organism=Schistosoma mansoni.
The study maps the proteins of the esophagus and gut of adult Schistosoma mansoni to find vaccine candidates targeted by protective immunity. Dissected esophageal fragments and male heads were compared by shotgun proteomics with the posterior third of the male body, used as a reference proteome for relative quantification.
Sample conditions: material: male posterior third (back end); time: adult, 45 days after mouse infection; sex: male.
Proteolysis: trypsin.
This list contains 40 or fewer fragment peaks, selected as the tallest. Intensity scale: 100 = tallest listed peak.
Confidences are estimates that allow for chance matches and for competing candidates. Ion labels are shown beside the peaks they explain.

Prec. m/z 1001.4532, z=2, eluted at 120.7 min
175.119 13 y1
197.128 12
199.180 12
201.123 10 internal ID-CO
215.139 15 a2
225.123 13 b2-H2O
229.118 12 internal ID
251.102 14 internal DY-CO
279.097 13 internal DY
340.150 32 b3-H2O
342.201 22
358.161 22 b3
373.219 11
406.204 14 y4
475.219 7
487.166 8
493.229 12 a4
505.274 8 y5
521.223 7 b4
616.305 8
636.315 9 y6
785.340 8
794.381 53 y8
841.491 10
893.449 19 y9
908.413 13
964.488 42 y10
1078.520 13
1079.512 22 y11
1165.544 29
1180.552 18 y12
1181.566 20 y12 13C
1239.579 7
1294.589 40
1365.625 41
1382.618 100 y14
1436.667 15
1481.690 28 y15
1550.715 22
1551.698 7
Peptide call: EIDYVSDTDAVGTMVSSGR
Est. probability: 99%
Precursor error: -3.9 ppm
Cleavages seen: 12 of 18
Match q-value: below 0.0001
Source protein: Transforming growth factor-beta-induced protein ig-h3 (A0A3Q0KT37)
Organism: Schistosoma mansoni
Order not shown by the fragments: E1-D3, S6-D7, G12-T13, S16-G18